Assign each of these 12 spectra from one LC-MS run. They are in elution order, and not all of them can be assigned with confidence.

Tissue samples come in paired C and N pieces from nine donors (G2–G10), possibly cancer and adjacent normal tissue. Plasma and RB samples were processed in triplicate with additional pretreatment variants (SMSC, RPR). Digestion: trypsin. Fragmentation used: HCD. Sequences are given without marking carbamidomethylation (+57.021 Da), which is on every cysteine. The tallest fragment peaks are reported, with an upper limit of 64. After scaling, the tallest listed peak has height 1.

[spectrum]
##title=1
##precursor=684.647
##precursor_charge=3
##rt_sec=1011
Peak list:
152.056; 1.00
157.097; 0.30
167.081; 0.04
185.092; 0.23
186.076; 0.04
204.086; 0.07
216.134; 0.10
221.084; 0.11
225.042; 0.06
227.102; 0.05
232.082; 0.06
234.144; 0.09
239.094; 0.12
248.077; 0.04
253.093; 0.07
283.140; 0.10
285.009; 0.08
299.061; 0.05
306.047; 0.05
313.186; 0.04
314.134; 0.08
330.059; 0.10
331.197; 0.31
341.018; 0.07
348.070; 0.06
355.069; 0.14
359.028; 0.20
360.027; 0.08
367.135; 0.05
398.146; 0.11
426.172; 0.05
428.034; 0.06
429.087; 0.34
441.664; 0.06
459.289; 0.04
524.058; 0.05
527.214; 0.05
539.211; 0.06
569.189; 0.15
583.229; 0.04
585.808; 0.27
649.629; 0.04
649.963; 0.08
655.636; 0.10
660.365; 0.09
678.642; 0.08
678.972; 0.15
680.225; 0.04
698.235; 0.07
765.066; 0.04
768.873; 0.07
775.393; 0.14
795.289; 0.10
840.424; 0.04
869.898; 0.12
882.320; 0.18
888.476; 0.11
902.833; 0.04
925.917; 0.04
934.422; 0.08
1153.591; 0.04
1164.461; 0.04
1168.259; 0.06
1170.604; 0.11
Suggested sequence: SPESDNHDPGQLDNSKPSK (near certain)
Precursor neutral mass: 2050.919 Da
Identified fragments:
mz,ion
234.144,y2 +SK
331.197,y3 +P
459.289,y4 +K
660.365,y6 +NS
775.393,y7 +D
888.476,y8 +L
1170.604,y11 +PGQ
585.808,y11(2+)
768.873,y14(2+) +NHD
869.898,y16(2+) +SD
934.422,y17(2+) +E
655.636,y18(3+) +P
185.092,b2 +SP
314.134,b3 +E
882.320,b8
441.664,b8(2+)
1164.461,b11 +PGQ
216.134,y2-H2O
313.186,y3-H2O
1153.591,y11-NH3
925.917,y17-NH3(2+)
167.081,b2-H2O
157.097,a2
678.642,p-H2O(3+)
678.972,p-NH3(3+)
227.102,PE internal
253.093,HD internal
283.140,PGQ internal
367.135,DNH internal

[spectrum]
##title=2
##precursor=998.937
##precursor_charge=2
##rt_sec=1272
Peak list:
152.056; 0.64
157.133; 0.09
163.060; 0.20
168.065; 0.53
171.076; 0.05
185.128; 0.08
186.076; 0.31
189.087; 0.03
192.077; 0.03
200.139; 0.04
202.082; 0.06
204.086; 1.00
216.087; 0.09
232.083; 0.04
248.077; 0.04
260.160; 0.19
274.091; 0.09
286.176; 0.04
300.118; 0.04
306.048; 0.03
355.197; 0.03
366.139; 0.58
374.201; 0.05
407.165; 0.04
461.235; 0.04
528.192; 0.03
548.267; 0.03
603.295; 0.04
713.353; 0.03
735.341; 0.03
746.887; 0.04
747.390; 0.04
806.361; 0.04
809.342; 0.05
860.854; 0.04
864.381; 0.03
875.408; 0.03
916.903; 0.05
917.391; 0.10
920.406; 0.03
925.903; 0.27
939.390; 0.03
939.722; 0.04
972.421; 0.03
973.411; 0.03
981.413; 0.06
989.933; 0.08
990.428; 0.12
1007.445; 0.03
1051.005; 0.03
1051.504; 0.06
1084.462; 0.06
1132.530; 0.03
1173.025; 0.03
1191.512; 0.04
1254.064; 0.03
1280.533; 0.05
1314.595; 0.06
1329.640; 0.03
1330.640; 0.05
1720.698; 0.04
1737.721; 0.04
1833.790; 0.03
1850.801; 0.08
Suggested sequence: ALTSETNGTDSNGSNSSNIQ (near certain)
Precursor neutral mass: 1995.859 Da
Identified fragments:
mz,ion
260.160,y2 +IQ
374.201,y3 +N
461.235,y4 +S
548.267,y5 +S
806.361,y8 +GSN
920.406,y9 +N
1007.445,y10 +S
1280.533,y13 +GTD
185.128,b2 +AL
286.176,b3 +T
603.295,b6 +SET
875.408,b9 +NGT
990.428,b10 +D
1191.512,b12 +SN
1737.721,b18
1850.801,b19 +I
355.197,b4-H2O
972.421,b10-H2O
973.411,b10-NH3
1720.698,b18-NH3
157.133,a2
989.933,p-H2O(2+)

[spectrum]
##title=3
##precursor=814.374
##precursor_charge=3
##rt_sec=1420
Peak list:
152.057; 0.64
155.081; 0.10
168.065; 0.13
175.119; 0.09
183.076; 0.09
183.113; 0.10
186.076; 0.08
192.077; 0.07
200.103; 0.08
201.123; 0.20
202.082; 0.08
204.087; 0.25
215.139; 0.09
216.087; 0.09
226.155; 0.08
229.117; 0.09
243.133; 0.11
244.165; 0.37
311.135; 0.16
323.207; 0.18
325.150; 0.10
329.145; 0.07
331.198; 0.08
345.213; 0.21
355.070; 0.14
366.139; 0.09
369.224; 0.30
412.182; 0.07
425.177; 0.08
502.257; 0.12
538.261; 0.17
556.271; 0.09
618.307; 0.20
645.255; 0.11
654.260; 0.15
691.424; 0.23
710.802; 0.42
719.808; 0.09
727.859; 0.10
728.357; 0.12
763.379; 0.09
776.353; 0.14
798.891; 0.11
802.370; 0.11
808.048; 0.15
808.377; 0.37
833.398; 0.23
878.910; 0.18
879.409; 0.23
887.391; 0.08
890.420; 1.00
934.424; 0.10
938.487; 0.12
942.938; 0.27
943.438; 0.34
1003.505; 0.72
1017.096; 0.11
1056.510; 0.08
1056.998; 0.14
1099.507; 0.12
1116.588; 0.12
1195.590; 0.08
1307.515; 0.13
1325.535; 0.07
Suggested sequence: EVNSCTTGSSNSTIIGSQGSETPK (very likely)
Precursor neutral mass: 2440.100 Da
Identified fragments:
mz,ion
244.165,y2 +PK
345.213,y3 +T
618.307,y6 +GSE
833.398,y8 +SQ
890.420,y9 +G
1003.505,y10 +I
502.257,y10(2+)
1116.588,y11 +I
229.117,b2 +EV
1325.535,b13
226.155,y2-H2O
728.357,y7-H2O
325.150,b3-H2O
412.182,b4-H2O
1307.515,b13-H2O
201.123,a2
808.377,p-H2O(3+)

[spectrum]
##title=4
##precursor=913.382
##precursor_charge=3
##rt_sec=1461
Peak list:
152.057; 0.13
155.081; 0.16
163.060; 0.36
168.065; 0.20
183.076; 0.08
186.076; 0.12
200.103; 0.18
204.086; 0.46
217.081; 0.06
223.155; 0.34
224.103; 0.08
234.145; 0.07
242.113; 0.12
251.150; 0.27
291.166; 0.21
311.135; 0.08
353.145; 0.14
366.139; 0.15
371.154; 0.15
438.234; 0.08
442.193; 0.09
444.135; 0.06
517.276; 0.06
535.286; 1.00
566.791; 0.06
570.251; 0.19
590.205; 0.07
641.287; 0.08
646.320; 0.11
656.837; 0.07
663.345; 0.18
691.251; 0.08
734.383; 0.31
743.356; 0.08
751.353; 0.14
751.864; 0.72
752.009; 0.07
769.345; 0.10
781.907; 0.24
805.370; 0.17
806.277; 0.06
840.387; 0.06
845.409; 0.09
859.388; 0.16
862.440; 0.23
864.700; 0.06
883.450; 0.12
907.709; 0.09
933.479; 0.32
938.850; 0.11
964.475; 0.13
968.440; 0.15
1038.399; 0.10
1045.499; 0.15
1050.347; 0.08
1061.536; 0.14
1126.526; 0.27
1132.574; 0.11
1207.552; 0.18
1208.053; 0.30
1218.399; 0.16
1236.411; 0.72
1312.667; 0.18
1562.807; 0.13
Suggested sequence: SGDSDQTDEDGEPGSEAQAQAQPFGSK (near certain)
Precursor neutral mass: 2737.124 Da
Identified fragments:
mz,ion
234.145,y2 +SK
291.166,y3 +G
438.234,y4 +F
535.286,y5 +P
663.345,y6 +Q
734.383,y7 +A
862.440,y8 +Q
933.479,y9 +A
1061.536,y10 +Q
1132.574,y11 +A
566.791,y11(2+)
751.864,y15(2+)
590.205,b6
691.251,b7 +T
806.277,b8 +D
1050.347,b10 +ED
1236.411,b12 +GE
517.276,y5-H2O
646.320,y6-NH3
845.409,y8-NH3
743.356,y15-NH3(2+)
444.135,b5-H2O
1218.399,b12-H2O
907.709,p-NH3(3+)
155.081,PG internal
200.103,AQ internal
217.081,TD internal
224.103,PGS-H2O internal
242.113,PGS internal
371.154,EPGS internal
442.193,PGSEA internal
570.251,PGSEAQ internal

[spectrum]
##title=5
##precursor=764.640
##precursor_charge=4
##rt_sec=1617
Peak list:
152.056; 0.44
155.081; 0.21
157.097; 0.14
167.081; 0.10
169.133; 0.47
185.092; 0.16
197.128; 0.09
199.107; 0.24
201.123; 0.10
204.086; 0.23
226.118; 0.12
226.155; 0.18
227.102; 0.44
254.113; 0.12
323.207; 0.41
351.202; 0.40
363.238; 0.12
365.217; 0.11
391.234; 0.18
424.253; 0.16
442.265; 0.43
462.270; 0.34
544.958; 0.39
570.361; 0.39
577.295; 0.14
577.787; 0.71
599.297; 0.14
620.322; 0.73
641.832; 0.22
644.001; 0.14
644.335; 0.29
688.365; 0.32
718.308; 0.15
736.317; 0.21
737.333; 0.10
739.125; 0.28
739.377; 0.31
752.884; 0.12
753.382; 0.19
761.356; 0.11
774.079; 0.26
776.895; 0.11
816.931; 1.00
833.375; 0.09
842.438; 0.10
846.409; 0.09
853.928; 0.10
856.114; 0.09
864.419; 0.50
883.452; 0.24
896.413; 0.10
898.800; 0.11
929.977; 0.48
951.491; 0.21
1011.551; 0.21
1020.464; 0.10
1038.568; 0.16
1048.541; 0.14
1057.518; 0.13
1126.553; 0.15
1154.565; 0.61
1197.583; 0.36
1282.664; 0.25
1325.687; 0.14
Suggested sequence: no peptide assigned
Precursor neutral mass: 3054.531 Da

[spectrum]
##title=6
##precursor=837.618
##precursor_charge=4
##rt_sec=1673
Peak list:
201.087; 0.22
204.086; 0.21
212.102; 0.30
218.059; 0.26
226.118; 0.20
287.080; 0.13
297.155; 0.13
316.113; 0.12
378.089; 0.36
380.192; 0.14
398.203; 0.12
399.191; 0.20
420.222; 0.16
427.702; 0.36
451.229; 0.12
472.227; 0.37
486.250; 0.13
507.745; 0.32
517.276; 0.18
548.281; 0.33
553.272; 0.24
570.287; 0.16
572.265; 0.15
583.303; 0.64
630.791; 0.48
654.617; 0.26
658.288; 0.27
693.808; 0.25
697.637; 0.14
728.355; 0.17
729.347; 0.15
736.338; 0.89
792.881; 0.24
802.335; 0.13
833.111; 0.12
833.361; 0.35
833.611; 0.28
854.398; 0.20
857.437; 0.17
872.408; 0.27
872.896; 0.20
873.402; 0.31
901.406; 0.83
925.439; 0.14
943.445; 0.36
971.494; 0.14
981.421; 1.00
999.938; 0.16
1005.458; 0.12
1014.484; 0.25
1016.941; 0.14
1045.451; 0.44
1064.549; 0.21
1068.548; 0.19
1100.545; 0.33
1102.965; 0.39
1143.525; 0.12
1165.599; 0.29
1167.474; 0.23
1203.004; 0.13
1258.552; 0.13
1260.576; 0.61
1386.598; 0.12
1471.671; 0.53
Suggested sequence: TPGAATASASGAAEDGACGCLPNPGTFEECHRK (likely); or PTGAATASASGAAEDGACGCLPNPGTFEECHRK (long shot)
The order of two neighbouring residues is in doubt.
Precursor neutral mass: 3346.443 Da
Identified fragments under the best match:
mz,ion
729.347,y5
1005.458,y7 +FE
1260.576,y10 +PGT
630.791,y10(2+)
1471.671,y12 +PN
736.338,y12(2+)
792.881,y13(2+) +L
872.896,y14(2+) +C
901.406,y15(2+) +G
981.421,y16(2+) +C
654.617,y16(3+)
1016.941,y17(2+) +A
1045.451,y18(2+) +G
1102.965,y19(2+) +D
1203.004,y21(2+) +AE
802.335,y21(3+)
398.203,b5
570.287,b7 +TA
728.355,b9 +SA
872.408,b11 +SG
943.445,b12 +A
1014.484,b13 +A
1143.525,b14 +E
1258.552,b15 +D
1386.598,b17 +GA
380.192,b5-H2O
854.398,b11-H2O
925.439,b12-H2O
833.111,p-H2O(4+)
833.361,p-NH3(4+)
201.087,AE internal
212.102,PN internal
218.059,CG internal
226.118,PGA internal
297.155,PGAA internal
316.113,AED internal
378.089,CGC internal
833.611,p-NH3(4+) iso1
873.402,y14(2+) iso1

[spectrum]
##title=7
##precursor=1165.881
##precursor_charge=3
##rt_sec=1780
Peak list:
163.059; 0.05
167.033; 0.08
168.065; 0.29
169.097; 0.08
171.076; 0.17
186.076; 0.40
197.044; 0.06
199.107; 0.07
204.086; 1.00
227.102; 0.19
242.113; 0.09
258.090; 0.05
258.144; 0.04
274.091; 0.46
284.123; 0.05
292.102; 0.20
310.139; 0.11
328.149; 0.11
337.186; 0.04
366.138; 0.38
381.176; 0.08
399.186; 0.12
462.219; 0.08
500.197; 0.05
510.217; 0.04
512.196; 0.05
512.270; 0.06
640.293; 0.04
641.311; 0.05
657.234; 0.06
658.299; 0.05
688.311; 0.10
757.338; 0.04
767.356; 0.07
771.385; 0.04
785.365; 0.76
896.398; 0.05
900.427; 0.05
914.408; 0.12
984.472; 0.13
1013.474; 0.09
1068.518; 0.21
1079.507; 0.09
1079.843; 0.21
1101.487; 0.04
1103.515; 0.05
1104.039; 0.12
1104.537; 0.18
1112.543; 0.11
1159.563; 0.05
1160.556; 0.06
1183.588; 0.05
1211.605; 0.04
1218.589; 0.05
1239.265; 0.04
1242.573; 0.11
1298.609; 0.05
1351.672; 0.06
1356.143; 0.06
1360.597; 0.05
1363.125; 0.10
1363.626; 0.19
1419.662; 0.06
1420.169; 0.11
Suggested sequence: STAPETAIECTQAPAPASEDEKVVVEPPEGEEK (very likely)
Precursor neutral mass: 3494.621 Da
Identified fragments:
mz,ion
462.219,y4
688.311,y6 +PE
785.365,y7 +P
914.408,y8 +E
1013.474,y9 +V
1112.543,y10 +V
1211.605,y11 +V
984.472,y18(2+)
1068.518,y20(2+) +PA
1104.039,y21(2+) +A
1218.589,y23(2+) +TQ
1298.609,y24(2+) +C
1363.125,y25(2+) +E
1419.662,y26(2+) +I
1079.507,y30(3+)
658.299,b7
771.385,b8 +I
900.427,b9 +E
1360.597,b13
1356.143,b26(2+)
258.144,y2-H2O
767.356,y7-H2O
896.398,y8-H2O
171.076,b2-H2O
242.113,b3-H2O
640.293,b7-H2O
284.123,PEG internal
310.139,PET-H2O internal
328.149,PET internal
337.186,APAP internal
381.176,PPEG internal
399.186,TAPE internal
500.197,PASED internal
510.217,PPEGE internal
512.270,PETAI internal
641.311,PETAIE internal
1079.843,y30(3+) iso1
1104.537,y21(2+) iso1
1363.626,y25(2+) iso1
1420.169,y26(2+) iso1

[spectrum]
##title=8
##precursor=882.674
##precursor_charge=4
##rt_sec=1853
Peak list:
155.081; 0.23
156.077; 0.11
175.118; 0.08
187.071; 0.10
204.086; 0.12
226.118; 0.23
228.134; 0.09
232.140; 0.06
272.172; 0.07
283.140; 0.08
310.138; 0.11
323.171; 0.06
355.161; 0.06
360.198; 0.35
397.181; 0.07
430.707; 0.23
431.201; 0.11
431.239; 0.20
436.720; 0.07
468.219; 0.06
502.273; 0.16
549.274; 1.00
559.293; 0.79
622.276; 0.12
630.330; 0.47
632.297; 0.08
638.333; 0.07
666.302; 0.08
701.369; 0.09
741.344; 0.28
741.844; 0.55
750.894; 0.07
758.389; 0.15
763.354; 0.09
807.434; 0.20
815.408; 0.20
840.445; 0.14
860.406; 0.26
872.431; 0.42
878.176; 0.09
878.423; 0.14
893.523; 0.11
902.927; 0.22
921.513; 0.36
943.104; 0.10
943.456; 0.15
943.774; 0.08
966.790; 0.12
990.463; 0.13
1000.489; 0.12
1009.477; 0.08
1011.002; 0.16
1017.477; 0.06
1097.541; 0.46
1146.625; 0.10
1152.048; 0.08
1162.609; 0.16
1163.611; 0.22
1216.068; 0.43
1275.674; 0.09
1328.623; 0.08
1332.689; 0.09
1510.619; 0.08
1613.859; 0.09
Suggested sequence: ESPRPLQLPGAEGPAISDGEEGGGEPGAGGGAAGAAGAGR (near certain)
Precursor neutral mass: 3526.667 Da
Identified fragments:
mz,ion
175.118,y1 +R
232.140,y2 +G
360.198,y4 +GA
431.239,y5 +A
502.273,y6 +A
559.293,y7 +G
630.330,y8 +A
701.369,y9 +A
758.389,y10 +G
815.408,y11 +G
872.431,y12 +G
436.720,y12(2+)
1000.489,y14 +GA
1097.541,y15 +P
549.274,y15(2+)
921.513,b8
1146.625,b11 +PGA
1275.674,b12 +E
638.333,b12(2+)
1332.689,b13 +G
750.894,b15(2+) +PA
1613.859,b16 +I
807.434,b16(2+)
1216.068,b25(2+)
1328.623,b28(2+) +PGA
893.523,a8
878.176,p-H2O(4+)
878.423,p-NH3(4+)
155.081,PG internal
187.071,EG internal
226.118,PGA internal
283.140,PGAG internal
355.161,PGAE internal
397.181,PGAGGG internal
Apparently also in the isolation window: ATLGPTPTTPPQPPDPSQPPPGPMQH (3+, m/z 881.77): y1 156.077, y6 666.302, y7 763.354, b9 840.445, y8 860.406, b12 1162.609

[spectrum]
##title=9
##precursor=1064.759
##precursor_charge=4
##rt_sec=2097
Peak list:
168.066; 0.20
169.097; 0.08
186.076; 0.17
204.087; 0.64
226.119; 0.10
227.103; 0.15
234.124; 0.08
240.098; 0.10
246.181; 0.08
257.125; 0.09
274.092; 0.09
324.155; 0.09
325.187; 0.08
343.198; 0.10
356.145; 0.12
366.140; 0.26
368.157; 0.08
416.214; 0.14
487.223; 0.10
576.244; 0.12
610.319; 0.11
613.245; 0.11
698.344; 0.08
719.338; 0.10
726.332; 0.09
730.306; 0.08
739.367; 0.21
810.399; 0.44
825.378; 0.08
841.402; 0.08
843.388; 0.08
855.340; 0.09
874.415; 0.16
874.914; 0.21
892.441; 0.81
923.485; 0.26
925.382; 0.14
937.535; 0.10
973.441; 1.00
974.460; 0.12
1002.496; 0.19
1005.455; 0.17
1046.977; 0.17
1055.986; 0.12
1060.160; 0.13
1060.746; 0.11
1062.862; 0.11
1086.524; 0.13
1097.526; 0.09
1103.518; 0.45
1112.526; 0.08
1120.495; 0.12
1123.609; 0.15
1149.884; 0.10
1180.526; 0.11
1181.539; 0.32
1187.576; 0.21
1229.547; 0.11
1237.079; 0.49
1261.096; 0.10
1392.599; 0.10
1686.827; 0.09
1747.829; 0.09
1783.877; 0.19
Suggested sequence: KQPPGSEEAAGEPVQNGAPEEEQLPPESSYSLLAENSYVK (very likely)
Precursor neutral mass: 4255.007 Da
Identified fragments:
mz,ion
246.181,y2 +VK
610.319,y5 +NSY
739.367,y6 +E
810.399,y7 +A
923.485,y8 +L
1123.609,y10 +SL
1686.827,y15
1783.877,y16 +P
892.441,y16(2+)
1181.539,b12
1747.829,b18
874.415,b18(2+)
1180.526,b23(2+)
1237.079,b24(2+) +L
169.097,b3-NH3(2+)
226.119,GAP internal
324.155,PPE internal
325.187,PVQ internal
356.145,PEE internal
613.245,PEEEQ internal
726.332,PEEEQL internal
874.914,b18(2+) iso1

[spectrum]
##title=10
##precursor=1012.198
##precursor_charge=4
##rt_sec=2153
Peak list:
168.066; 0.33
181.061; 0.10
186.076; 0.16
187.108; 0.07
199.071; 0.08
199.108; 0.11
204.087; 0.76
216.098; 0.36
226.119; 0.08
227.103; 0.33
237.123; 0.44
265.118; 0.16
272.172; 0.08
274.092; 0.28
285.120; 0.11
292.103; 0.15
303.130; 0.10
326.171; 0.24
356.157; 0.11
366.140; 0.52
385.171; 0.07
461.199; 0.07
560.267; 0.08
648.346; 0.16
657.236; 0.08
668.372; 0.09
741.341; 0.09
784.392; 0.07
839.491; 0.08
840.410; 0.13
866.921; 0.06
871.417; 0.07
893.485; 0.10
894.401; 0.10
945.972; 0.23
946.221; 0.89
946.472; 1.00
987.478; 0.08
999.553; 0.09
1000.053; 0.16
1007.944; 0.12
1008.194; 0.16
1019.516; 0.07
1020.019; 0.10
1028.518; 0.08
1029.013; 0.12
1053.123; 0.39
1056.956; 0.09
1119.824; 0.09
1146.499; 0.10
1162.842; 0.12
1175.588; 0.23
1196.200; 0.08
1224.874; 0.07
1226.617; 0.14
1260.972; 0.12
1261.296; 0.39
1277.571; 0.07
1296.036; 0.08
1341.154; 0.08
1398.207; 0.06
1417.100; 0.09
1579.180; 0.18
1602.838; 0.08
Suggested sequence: SQSASVESIPEVLEECTSPADHSDSASVHDMDYVNPR (very likely)
Precursor neutral mass: 4044.763 Da
Identified fragments:
mz,ion
272.172,y2 +PR
648.346,y5 +YVN
1146.499,y9
1056.956,y19(2+)
1579.180,y28(2+)
1053.123,y28(3+)
1119.824,y30(3+) +SI
1162.842,y31(3+) +E
1224.874,y33(3+) +SV
1277.571,y35(3+) +SA
216.098,b2 +SQ
303.130,b3 +S
461.199,b5 +AS
560.267,b6 +V
199.071,b2-NH3
285.120,b3-H2O
356.157,b4-H2O
871.417,b9-H2O
1007.944,p-NH3(4+)
326.171,PEV internal
1008.194,p-NH3(4+) iso1

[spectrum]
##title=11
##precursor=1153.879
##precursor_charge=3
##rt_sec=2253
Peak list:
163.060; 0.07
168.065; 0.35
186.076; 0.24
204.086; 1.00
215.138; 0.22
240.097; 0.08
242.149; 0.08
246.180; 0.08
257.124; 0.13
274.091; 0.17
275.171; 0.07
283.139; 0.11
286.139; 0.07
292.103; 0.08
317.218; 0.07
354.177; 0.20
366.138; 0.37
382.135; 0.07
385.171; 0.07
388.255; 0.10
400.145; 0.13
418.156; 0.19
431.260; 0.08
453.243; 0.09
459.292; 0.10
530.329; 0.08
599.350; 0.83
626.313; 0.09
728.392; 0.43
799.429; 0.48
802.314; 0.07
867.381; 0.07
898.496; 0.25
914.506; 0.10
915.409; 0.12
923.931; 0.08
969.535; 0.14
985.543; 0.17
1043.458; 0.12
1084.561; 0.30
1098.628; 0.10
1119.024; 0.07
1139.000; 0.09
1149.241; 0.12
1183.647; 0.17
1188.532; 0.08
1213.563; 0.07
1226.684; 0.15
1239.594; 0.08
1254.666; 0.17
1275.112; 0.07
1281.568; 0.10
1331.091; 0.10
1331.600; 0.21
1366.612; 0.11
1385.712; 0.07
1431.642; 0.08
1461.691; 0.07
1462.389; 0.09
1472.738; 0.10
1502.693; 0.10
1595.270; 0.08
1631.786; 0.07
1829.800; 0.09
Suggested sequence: GGSSEPGTELQTTEQQAGASASMAVDAVAEPANAVK (near certain)
Precursor neutral mass: 3458.615 Da
Identified fragments:
mz,ion
246.180,y2 +VK
317.218,y3 +A
431.260,y4 +N
599.350,y6 +PA
728.392,y7 +E
799.429,y8 +A
898.496,y9 +V
969.535,y10 +A
1084.561,y11 +D
1254.666,y13 +AV
1385.712,y14 +M
1472.738,y15 +S
418.156,b5
802.314,b9
915.409,b10 +L
1043.458,b11 +Q
1829.800,b19
400.145,b5-H2O
242.149,AVA internal
257.124,QAG internal
283.139,PAN internal
286.139,AVD internal
354.177,PANA internal
385.171,EPGT internal
453.243,PANAV internal
626.313,PGTELQ internal

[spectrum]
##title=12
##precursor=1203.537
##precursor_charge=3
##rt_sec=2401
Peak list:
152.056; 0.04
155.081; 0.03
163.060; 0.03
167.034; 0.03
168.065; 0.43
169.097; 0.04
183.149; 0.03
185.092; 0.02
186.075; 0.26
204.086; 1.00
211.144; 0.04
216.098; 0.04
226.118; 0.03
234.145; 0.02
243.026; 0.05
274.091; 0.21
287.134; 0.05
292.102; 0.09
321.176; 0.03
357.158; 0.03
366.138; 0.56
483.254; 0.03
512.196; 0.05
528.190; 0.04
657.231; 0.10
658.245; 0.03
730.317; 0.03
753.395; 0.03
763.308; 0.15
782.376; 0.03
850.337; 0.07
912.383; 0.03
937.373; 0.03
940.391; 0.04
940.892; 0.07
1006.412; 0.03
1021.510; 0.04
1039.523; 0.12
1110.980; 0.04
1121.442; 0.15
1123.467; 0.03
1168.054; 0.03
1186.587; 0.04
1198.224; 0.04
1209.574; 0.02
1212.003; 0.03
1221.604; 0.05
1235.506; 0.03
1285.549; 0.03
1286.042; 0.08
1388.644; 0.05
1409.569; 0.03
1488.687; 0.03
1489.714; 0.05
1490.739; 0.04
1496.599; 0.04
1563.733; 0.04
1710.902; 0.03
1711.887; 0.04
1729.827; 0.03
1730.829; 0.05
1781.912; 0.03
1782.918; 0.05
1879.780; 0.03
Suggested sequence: SQAPVCSPLVFSDPLMGPASASSSNPSSSPDDDSSK (very likely)
Precursor neutral mass: 3607.589 Da
Identified fragments:
mz,ion
234.145,y2 +SK
321.176,y3 +S
763.308,y7
850.337,y8 +S
937.373,y9 +S
1235.506,y12 +NPS
1409.569,y14 +SS
1496.599,y15 +S
1879.780,y20
940.391,y20(2+)
1110.980,y23(2+) +PLM
1212.003,y25(2+) +SD
1285.549,y26(2+) +F
216.098,b2 +SQ
287.134,b3 +A
483.254,b5 +PV
730.317,b7 +CS
1039.523,b10 +PLV
1186.587,b11 +F
1388.644,b13 +SD
1729.827,b16 +PLM
1021.510,b10-H2O
226.118,GPA internal
357.158,PVC internal
940.892,y20(2+) iso1
1286.042,y26(2+) iso1
1730.829,b16 iso1